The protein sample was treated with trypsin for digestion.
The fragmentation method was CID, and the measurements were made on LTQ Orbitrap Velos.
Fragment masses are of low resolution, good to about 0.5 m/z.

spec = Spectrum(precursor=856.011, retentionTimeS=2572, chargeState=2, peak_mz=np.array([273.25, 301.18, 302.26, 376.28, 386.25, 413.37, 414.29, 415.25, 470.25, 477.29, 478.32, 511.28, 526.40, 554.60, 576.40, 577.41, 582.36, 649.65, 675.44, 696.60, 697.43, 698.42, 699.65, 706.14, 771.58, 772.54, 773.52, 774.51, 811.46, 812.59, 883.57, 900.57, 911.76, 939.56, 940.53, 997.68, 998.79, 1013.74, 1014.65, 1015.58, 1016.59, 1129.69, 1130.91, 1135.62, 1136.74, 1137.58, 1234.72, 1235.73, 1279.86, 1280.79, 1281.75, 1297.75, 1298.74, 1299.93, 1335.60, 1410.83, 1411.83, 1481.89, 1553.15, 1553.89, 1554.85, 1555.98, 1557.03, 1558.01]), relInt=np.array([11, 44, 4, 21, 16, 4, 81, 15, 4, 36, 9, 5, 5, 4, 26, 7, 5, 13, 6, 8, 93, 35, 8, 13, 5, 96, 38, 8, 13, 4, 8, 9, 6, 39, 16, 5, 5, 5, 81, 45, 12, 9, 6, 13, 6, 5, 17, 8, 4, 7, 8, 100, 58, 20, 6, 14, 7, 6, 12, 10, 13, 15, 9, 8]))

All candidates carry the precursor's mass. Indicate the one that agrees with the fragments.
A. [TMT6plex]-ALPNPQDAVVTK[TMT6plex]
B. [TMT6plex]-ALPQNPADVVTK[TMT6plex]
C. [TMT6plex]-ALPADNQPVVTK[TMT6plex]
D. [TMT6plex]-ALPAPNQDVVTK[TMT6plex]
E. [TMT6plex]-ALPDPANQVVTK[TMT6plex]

Final answer: C, [TMT6plex]-ALPADNQPVVTK[TMT6plex]. The b and y ions that match come to 14 for A, 14 for B, 22 for C, 16 for D and 14 for E.

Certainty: near certain
Peak assignments: a1 at 273.25 | b1 at 301.18 | y1 at 376.28 | a2 at 386.25 | b2 at 414.29 | b2 isotope at 415.25 | y2 at 477.29 | y2 isotope at 478.32 | b3 at 511.28 | y3 at 576.40 | y3 isotope at 577.41 | b4 at 582.36 | y10^2+ at 649.65 | y4 at 675.44 | b5 at 697.43 | b5 isotope at 698.42 | y11^2+ at 706.14 | y5 at 772.54 | y5 isotope at 773.52 | b6 at 811.46 | b6 isotope at 812.59 | y6-17 at 883.57 | y6 at 900.57 | b7 at 939.56 | b7 isotope at 940.53 | y7-17 at 997.68 | y7 at 1014.65 | y7 isotope at 1015.58 | y8 at 1129.69 | b9 at 1135.62 | b9 isotope at 1136.74 | b10 at 1234.72 | b10 isotope at 1235.73 | y10-18 at 1279.86 | y10-17 at 1280.79 | y10 at 1297.75 | y10 isotope at 1298.74 | y11 at 1410.83 | y11 isotope at 1411.83